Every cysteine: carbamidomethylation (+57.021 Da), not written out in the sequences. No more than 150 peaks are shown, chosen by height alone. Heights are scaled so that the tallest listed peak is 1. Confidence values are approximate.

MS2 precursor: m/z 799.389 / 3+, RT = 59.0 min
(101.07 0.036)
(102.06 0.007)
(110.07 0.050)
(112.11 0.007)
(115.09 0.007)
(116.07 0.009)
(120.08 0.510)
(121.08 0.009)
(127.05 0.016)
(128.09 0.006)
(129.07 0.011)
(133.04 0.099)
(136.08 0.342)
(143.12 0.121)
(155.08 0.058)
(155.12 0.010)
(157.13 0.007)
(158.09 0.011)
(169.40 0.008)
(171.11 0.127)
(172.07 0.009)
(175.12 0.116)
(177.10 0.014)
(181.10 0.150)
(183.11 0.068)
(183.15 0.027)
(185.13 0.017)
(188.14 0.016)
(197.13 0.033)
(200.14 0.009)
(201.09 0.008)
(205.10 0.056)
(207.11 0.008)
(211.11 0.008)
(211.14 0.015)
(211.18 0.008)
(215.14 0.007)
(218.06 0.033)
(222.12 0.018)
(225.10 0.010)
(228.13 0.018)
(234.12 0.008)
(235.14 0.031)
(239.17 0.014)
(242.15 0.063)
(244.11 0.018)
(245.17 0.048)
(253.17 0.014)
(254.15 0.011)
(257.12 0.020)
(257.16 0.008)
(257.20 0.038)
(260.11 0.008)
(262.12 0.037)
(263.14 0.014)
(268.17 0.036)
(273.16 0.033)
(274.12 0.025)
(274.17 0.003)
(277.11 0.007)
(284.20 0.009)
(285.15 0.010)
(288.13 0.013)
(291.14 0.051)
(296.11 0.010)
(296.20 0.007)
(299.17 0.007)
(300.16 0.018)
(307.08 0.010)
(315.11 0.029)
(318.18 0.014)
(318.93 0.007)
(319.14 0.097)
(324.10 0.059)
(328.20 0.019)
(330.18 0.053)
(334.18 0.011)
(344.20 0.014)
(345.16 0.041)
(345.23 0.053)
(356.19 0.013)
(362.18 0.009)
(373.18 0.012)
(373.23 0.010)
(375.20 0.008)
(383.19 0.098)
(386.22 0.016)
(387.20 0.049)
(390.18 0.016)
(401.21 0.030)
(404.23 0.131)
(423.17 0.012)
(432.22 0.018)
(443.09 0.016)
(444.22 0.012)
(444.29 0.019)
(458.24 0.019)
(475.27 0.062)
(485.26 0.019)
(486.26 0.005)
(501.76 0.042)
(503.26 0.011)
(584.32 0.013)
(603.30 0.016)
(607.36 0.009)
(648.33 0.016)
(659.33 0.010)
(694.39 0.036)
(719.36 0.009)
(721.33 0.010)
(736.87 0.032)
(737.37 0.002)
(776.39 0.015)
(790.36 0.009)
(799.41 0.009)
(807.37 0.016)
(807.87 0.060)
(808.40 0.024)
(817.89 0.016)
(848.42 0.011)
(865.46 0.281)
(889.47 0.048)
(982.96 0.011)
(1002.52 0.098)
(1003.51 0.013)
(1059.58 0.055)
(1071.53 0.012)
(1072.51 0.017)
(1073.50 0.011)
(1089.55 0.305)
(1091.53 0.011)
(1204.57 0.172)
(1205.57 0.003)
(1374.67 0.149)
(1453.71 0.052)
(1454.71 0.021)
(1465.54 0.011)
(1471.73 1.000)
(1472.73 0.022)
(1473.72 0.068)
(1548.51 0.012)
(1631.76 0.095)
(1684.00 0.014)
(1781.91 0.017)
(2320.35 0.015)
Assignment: GGFGLAVYCPGLDSHGNSYVGIR, probability 99%
Modifications: only the fixed ones
Monoisotopic mass: 2395.1379 Da
Intensity explained: 76%
Protein match: Glutaminase (glsA, A0AAE6IWG0)
Protein positions: 272-294
Measured neutral mass: 2395.145 Da
Order not fixed by the main ion series: G1-F3, V7-Y8, G16-N17, G21-I22
Labelled peaks: 110.07 -> imm. H; 120.08 -> imm. F; 121.08 -> imm. F 13C; 133.04 -> imm. C(cam); 136.08 -> imm. Y; 143.12 -> GL-CO internal; 155.08 -> PG internal; 157.13 -> LA-CO internal; 158.09 -> y1-NH3; 171.11 -> GL internal; 172.07 -> GN internal; 175.12 -> y1; 177.10 -> GF-CO internal; 185.13 -> LA internal; 205.10 -> GF internal; 225.10 -> SH internal; 234.12 -> a3; 235.14 -> VY-CO internal; 242.15 -> GLA internal; 244.11 -> b3-H2O; 262.12 -> b3; 263.14 -> VY internal; 268.17 -> PGL internal; 284.20 -> LAV internal; 291.14 -> a4; 296.11 -> YC-CO internal; 315.11 -> CPG internal; 318.18 -> FGL internal; 319.14 -> b4; 324.10 -> YC internal; 328.20 -> y3-NH3; 334.18 -> AVY internal; 345.23 -> y3; 375.20 -> GFGL internal; 383.19 -> PGLD internal; 404.23 -> a5; 423.17 -> VYC internal; 432.22 -> b5; 444.29 -> y4; 475.27 -> a6; 485.26 -> b6-H2O; 486.26 -> b6-H2O 13C; 501.76 -> y9 2+; 503.26 -> b6; 584.32 -> b7-H2O; 607.36 -> y5; 659.33 -> y12 2+; 694.39 -> y6; 807.37 -> y15-H2O 2+; 807.87 -> y15-NH3 2+; 848.42 -> y8-NH3; 865.46 -> y8; 982.96 -> y18 2+; 1002.52 -> y9; 1003.51 -> y9 13C; 1071.53 -> y10-H2O; 1072.51 -> y10-NH3; 1089.55 -> y10; 1204.57 -> y11; 1205.57 -> y11 13C; 1374.67 -> y13; 1453.71 -> y14-H2O; 1454.71 -> y14-H2O 13C; 1471.73 -> y14; 1472.73 -> y14 13C; 1631.76 -> y15

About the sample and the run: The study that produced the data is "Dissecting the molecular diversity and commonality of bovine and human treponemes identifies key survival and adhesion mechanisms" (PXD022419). Proteolysis: trypsin. The measurements were made on Q Exactive.